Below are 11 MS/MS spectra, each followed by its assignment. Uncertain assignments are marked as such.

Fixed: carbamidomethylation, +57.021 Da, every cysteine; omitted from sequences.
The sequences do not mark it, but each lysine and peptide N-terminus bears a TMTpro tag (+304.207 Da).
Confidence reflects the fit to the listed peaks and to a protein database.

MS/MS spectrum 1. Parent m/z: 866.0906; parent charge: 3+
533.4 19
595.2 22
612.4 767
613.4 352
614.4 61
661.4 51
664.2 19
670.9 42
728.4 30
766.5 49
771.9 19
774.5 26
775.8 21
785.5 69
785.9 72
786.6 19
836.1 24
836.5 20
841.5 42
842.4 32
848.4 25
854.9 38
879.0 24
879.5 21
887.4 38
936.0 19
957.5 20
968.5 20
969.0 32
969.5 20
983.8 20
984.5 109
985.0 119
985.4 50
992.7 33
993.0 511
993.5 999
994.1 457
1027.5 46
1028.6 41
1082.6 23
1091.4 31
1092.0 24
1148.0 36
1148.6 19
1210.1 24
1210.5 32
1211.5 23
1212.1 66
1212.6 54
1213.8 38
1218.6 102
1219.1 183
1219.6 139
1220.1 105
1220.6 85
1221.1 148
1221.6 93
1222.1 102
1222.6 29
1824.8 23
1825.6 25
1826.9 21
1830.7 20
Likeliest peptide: NIELICQENEGENDPVLQR, carrying a sodium ion in place of a proton (+21.982 Da) at an undetermined site
Estimated confidence: 40%
Assigned peaks: 612.4 [y5]; 841.5 [y7]; 1027.5 [y9]; 968.5 [y16²⁺]; 661.4 [b3]; 774.5 [b4]; 887.4 [b5]; 785.5 [b10²⁺]; 993.0 [b14²⁺]; 766.5 [y13-H2O²⁺]; 613.4 [y5+i]

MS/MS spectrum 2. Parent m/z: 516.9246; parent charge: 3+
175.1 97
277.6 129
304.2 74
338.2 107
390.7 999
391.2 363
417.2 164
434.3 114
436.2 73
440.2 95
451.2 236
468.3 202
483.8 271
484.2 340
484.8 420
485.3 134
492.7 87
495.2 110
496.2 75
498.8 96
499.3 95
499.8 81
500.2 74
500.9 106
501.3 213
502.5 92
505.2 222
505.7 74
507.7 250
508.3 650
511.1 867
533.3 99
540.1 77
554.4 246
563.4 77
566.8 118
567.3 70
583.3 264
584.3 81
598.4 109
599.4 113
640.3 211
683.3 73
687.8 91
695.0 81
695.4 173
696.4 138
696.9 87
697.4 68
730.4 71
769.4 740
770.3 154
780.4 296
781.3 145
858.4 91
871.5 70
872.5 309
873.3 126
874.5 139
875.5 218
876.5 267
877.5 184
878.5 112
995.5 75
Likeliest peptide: YN[Deamidated]GEPEHIER
Estimated confidence: 99%
Assigned peaks: 175.1 [y1]; 304.2 [y2]; 417.2 [y3]; 554.4 [y4]; 683.3 [y5]; 780.4 [y6]; 390.7 [y6²⁺]; 484.2 [y8²⁺]; 468.3 [b1]; 583.3 [b2]; 640.3 [b3]; 769.4 [b4]; 995.5 [b6]; 566.8 [b7²⁺]; 687.8 [b9²⁺]; 440.2 [a1]; 511.1 [precursor-H2O³⁺]; 584.3 [b2+i]; 770.3 [b4+i]; 781.3 [y6+i]

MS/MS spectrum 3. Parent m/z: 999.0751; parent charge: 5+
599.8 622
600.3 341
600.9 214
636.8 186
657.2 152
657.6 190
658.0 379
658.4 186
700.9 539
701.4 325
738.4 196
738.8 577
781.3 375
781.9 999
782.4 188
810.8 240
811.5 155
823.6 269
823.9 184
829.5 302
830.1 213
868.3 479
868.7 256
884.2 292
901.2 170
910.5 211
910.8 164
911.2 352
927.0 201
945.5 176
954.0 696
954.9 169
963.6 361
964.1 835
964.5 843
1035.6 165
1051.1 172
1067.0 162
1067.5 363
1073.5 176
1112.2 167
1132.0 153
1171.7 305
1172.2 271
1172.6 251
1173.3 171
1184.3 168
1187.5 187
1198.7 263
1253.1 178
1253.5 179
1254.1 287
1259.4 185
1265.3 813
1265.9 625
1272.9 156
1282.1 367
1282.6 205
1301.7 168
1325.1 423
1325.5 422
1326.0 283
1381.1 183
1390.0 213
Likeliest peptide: LKDLGHPVEEEDELESGDQEDEDDESEDPGKDLDHI with an M+1 precursor
Estimated confidence: 90%
Assigned peaks: 1198.7 [y8]; 599.8 [y8²⁺]; 1067.0 [y16²⁺]; 1253.5 [y19²⁺]; 1325.1 [y21²⁺]; 1390.0 [y22²⁺]; 927.0 [y22³⁺]; 964.5 [y23³⁺]; 636.8 [b6²⁺]; 1171.7 [b15²⁺]; 1073.5 [b23³⁺]; 1265.3 [b28³⁺]

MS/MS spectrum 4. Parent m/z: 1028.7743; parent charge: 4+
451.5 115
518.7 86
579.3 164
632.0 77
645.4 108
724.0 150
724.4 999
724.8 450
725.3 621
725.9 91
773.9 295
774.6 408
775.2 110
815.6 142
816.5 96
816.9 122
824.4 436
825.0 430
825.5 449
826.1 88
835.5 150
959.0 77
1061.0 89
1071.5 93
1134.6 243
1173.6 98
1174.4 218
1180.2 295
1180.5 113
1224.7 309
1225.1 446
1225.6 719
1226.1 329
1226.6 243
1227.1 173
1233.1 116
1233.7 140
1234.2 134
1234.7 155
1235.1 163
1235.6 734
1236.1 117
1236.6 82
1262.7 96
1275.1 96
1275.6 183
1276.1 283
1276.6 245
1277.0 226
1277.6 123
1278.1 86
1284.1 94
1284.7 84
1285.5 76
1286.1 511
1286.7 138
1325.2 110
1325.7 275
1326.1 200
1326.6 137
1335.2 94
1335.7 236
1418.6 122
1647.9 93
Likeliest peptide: VLQFNEVGANAVTPM[Oxidation]TPENFTSCGFMQQIQK with an M+1 precursor
Estimated confidence: 40%
Other possibilities: VLQFNEVGANAVTPMTPENFTSCGFM[Oxidation]QQIQK with an M+1 precursor - 15%; VLQFNEVGANAVTPMTPENFTSCGFM[Oxidation]Q[Deamidated]QIQK - 5%; VLQFNEVGANAVTPMTPENFTSCGFM[Oxidation]QQ[Deamidated]IQK - 5%
Assigned peaks, taking the likeliest candidate: 451.5 [y1]; 579.3 [y2]; 1233.1 [y18²⁺]; 645.4 [b3]; 1134.6 [b7]; 1262.7 [b9]; 632.0 [b9²⁺]; 724.4 [b11²⁺]; 1647.9 [b13]; 1173.6 [b8-H2O]; 1325.7 [b22-H2O²⁺]

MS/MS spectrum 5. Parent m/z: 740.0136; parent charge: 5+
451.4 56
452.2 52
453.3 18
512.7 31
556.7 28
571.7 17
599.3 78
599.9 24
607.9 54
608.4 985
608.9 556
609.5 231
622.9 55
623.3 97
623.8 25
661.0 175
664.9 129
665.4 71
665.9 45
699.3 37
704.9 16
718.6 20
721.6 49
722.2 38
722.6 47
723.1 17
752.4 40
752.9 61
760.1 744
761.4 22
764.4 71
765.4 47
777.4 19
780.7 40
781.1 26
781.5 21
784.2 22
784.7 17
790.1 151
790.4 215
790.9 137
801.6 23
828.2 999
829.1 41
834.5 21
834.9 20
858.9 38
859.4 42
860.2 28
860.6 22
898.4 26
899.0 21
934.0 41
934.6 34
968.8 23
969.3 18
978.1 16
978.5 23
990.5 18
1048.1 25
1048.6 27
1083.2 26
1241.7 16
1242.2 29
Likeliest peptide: KDGNASGTTLLEALDCILPPTRPTDK
Estimated confidence: 90%
Assigned peaks: 451.4 [y1]; 764.4 [y4]; 608.4 [y8²⁺]; 664.9 [y9²⁺]; 934.0 [b13²⁺]; 1048.1 [b15²⁺]

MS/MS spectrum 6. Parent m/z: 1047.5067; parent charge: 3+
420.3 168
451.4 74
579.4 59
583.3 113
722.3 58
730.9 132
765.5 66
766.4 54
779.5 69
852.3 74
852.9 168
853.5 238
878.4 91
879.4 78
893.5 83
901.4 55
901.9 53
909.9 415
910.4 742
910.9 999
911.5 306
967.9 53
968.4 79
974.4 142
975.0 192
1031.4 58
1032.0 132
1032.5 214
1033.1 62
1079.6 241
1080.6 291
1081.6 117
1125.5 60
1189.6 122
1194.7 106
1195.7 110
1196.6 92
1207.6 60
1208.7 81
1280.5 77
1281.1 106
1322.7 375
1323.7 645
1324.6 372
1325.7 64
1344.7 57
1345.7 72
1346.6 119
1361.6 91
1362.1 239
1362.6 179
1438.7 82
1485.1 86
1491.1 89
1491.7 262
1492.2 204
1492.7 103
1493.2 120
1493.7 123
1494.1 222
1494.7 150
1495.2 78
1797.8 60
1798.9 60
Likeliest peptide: DYPVVSIEDPFDQDDWGAWQK + a sodium ion in place of a proton (+21.982 Da) (site open)
Estimated confidence: 90%
Assigned peaks: 451.4 [y1]; 579.4 [y2]; 765.5 [y3]; 893.5 [y5]; 1079.6 [y6]; 910.4 [y12²⁺]; 967.9 [y13²⁺]; 1361.6 [y20²⁺]; 420.3 [b1]; 583.3 [b2]; 779.5 [b4]; 878.4 [b5]; 1207.6 [b8]; 1322.7 [b9]; 1031.4 [b15²⁺]; 1345.7 [b20²⁺]; 852.3 [y11-H2O²⁺]; 1189.6 [b8-H2O]

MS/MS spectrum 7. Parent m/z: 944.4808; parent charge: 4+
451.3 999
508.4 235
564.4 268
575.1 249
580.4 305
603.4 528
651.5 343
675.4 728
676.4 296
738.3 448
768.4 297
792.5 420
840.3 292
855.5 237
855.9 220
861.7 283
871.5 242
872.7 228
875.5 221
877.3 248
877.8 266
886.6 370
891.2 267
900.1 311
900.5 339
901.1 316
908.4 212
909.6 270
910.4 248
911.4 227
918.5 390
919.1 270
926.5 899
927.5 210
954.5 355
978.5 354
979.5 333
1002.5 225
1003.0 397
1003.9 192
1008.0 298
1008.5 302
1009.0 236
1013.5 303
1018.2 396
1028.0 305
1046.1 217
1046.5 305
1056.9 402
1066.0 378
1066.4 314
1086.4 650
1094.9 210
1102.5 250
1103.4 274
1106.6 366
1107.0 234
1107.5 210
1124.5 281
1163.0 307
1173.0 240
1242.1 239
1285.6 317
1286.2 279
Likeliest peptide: EQLPPMSEDFLLDALSEDFSGPQNASSLK with an M+1 precursor
Estimated confidence: 90%
Assigned peaks: 451.3 [y1]; 564.4 [y2]; 651.5 [y3]; 738.3 [y4]; 575.1 [y8²⁺]; 603.4 [y9²⁺]; 978.5 [y16²⁺]; 675.4 [b3]; 1003.0 [b15²⁺]; 1046.5 [b16²⁺]; 1242.1 [b19²⁺]; 1285.6 [b20²⁺]; 676.4 [b3+i]

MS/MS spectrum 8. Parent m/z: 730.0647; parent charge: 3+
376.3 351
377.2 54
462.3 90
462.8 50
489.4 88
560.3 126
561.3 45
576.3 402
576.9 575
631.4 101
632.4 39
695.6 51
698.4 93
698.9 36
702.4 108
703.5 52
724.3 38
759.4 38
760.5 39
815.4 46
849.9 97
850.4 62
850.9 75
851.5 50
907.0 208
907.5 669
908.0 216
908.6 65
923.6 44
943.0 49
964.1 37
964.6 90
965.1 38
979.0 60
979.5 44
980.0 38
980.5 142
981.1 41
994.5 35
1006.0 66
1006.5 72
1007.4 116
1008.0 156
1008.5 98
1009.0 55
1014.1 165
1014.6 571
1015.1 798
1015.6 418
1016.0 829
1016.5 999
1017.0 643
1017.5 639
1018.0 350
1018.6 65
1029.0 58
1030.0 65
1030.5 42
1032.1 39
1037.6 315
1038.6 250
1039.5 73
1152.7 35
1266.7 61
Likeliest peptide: ALAAAGYDVEKNN[Deamidated]SR
Estimated confidence: 60%
Other possibilities: ALAAAGYDVEKN[Deamidated]NSR - 35%
Assigned peaks, taking the likeliest candidate: 923.6 [y5]; 576.3 [y7²⁺]; 1266.7 [y8]; 850.4 [y13²⁺]; 376.3 [b1]; 489.4 [b2]; 560.3 [b3]; 631.4 [b4]; 702.4 [b5]; 759.4 [b6]; 1037.6 [b8]; 964.1 [b13²⁺]; 1008.0 [b14²⁺]; 907.0 [y14²⁺ or b12²⁺]; 561.3 [b3+i]; 632.4 [b4+i]; 703.5 [b5+i]; 1038.6 [b8+i]

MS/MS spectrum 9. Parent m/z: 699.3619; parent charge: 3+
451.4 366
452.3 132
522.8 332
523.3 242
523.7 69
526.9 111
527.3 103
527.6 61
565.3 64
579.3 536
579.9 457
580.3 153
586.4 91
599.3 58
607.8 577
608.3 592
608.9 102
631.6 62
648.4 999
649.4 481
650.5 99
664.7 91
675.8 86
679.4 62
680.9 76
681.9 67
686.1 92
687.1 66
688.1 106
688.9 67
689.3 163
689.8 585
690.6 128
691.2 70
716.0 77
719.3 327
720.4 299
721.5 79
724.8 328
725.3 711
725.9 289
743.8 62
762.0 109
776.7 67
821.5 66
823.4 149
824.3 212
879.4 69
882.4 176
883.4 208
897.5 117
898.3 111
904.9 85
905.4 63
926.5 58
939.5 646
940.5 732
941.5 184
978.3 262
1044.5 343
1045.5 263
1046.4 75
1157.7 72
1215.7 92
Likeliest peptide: YLN[Deamidated]SGGFIGYAPYVNR
Estimated confidence: 80%
Assigned peaks: 648.4 [y5]; 719.3 [y6]; 882.4 [y7]; 939.5 [y8]; 526.9 [y9²⁺]; 897.5 [b6]; 1044.5 [b7]; 1157.7 [b8]; 579.3 [b8²⁺]; 607.8 [b9²⁺]; 689.8 [b10²⁺]; 725.3 [b11²⁺]; 904.9 [b14²⁺]; 679.4 [b3-NH3]; 823.4 [b5-NH3]; 879.4 [b6-H2O]; 716.0 [b11-H2O²⁺]; 649.4 [y5+i]; 1045.5 [b7+i]

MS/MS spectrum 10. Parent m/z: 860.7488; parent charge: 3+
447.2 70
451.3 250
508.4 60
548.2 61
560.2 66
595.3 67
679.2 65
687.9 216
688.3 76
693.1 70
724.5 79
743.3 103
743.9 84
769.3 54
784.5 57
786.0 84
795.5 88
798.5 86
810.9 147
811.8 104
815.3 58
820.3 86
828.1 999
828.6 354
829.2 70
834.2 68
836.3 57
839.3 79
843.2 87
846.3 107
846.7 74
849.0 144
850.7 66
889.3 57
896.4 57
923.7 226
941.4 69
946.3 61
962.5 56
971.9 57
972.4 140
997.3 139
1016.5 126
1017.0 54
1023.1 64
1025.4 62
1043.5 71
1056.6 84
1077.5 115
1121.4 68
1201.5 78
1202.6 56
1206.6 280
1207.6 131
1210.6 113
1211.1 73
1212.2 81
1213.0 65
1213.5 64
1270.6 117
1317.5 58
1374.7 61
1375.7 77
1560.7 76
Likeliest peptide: FQSDSSSYPTVDSN[Deamidated]SLLGQSR
Estimated confidence: 75%
Assigned peaks: 447.2 [y4]; 560.2 [y5]; 962.5 [y9]; 1077.5 [y10]; 1374.7 [y13]; 687.9 [y13²⁺]; 769.3 [y14²⁺]; 1043.5 [b7]; 1206.6 [b8]; 743.3 [y7-NH3 or b11-H2O²⁺]; 1207.6 [b8+i]

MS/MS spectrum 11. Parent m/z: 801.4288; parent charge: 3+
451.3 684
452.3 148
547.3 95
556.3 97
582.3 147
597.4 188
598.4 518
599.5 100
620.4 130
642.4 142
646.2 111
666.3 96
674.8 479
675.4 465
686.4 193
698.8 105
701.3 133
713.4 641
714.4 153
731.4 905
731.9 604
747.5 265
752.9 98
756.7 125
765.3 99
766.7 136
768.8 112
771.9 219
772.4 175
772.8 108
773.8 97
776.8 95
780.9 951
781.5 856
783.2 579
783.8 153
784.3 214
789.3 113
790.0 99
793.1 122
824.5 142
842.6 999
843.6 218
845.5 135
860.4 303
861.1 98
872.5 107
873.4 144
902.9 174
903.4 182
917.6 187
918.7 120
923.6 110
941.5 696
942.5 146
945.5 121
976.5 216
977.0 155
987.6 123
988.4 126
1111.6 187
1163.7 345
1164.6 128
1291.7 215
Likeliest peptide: LEAELGN[Deamidated]MQGLVEDFK
Estimated confidence: 90%
Assigned peaks: 451.3 [y1]; 598.4 [y2]; 713.4 [y3]; 842.6 [y4]; 941.5 [y5]; 1111.6 [y7]; 556.3 [y7²⁺]; 620.4 [y8²⁺]; 547.3 [b2]; 747.5 [b4]; 860.4 [b5]; 917.6 [b6]; 1163.7 [b8]; 582.3 [b8²⁺]; 1291.7 [b9]; 674.8 [b10²⁺]; 731.4 [b11²⁺]; 780.9 [b12²⁺]; 845.5 [b13²⁺]; 903.4 [b14²⁺]; 976.5 [b15²⁺]; 824.5 [y4-H2O]; 923.6 [y5-H2O]; 771.9 [y11²⁺ or b12-H2O²⁺]; 452.3 [y1+i]; 599.5 [y2+i]; 714.4 [y3+i]; 843.6 [y4+i]; 918.7 [b6+i]; 942.5 [y5+i]; 1164.6 [b8+i]

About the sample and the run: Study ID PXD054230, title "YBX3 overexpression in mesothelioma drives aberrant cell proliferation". The material is from Homo sapiens. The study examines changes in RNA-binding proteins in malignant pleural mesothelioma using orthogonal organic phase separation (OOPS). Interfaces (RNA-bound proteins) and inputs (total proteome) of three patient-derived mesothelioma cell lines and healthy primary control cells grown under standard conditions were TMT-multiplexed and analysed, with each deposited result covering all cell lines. Recorded for this sample: material: cultured cells; mixed conditions: mesothelioma patient-derived cell lines 7T, 8T, 13T and healthy primary control cells. Protein digestion was performed with trypsin. Fragmentation: CID; instrument: Orbitrap Fusion Lumos. Low-resolution MS/MS; allow 0.5 m/z on fragment masses.